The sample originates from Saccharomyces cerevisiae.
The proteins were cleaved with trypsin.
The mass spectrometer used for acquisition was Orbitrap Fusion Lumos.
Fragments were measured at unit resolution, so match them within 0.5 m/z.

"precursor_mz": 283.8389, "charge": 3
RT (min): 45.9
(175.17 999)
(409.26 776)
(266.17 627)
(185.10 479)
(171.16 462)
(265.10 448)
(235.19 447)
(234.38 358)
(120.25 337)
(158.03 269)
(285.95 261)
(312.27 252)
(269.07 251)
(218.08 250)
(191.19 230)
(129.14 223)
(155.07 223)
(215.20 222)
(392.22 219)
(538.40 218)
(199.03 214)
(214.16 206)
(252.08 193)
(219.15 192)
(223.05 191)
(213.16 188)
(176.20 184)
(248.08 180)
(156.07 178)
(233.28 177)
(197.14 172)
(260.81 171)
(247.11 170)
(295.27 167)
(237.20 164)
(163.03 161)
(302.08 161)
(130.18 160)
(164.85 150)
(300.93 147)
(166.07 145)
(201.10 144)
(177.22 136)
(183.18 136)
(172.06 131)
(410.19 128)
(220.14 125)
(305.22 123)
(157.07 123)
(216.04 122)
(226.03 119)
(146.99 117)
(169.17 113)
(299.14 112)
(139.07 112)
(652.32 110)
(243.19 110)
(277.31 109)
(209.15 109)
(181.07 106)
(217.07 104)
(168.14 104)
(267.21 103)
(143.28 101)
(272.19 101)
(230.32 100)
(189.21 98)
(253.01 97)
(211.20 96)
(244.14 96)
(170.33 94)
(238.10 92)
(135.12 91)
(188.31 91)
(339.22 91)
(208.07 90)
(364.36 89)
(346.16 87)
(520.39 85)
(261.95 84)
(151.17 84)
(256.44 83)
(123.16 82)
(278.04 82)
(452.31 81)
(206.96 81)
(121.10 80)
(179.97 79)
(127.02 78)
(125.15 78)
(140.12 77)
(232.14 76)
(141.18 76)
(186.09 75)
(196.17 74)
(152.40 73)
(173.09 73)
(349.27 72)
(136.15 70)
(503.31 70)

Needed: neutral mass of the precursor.
By the relation M = (m/z − 1.00728) × 3, M is 848.495 Da.

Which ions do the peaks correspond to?
175.17,y1
409.26,y3
171.16,a2
312.27,b3 or y2
538.40,b5 or y4
410.19,y3 13C

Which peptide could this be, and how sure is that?
VVIEPHR
Conf.: 90%
Not ruled out: none